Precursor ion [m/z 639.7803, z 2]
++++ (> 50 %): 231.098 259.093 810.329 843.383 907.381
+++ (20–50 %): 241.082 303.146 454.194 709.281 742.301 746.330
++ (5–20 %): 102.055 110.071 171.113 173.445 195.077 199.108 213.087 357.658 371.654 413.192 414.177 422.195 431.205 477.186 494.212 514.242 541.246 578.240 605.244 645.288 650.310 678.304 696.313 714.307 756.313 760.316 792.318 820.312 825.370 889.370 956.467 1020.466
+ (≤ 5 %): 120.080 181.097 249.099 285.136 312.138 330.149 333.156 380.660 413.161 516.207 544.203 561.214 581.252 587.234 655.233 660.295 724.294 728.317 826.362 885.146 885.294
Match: EELPTMM(ox)QHF [0.99]
Molecular formula: C55H83N13O18S2 | Share of listed intensity explained: 79% | Cleavages seen: 7 of 9 | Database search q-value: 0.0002 | Protein: Glutathione S-transferase Mu 4 (GSTM4, Q03013) | Order not shown by the fragments: H9-F10
Marked peaks:
| m/z | ion |
|---|---|
| 303.146 | y2 |
| 431.205 | y3 |
| 578.240 | y4 |
| 709.281 | y5 |
| 810.329 | y6 |
| 907.381 | y7 |
| 454.194 | y7 2+ |
| 1020.466 | y8 |
| 259.093 | b2 |
| 285.136 | y2-H2O |
| 413.192 | y3-H2O |
| 414.177 | y3-NH3 |
| 514.242 | y4-CH4SO |
| 561.214 | y4-NH3 |
| 746.330 | y6-CH4SO |
| 792.318 | y6-H2O |
| 843.383 | y7-CH4SO |
| 889.370 | y7-H2O |
| 422.195 | y7-CH4SO 2+ |
| 956.467 | y8-CH4SO |
| 241.082 | b2-H2O |
| 102.055 | a1 |
| 231.098 | a2 |
| 171.113 | PT-CO internal |
| 181.097 | PT-H2O internal |
| 199.108 | PT internal |
| 312.138 | PTM-H2O internal |
| 330.149 | PTM internal |
| 413.161 | M(ox)QH internal |
| 477.186 | PTMM(ox) internal |
| 544.203 | MM(ox)QH internal |
| 605.244 | PTMM(ox)Q internal |
| 742.301 | PTMM(ox)QH internal |
| 110.071 | imm. H |
| 120.080 | imm. F |

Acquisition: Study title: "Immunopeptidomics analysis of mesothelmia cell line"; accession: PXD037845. Species of origin: Homo sapiens. Enzyme: none (no digestion step). The instrument used was Orbitrap Fusion.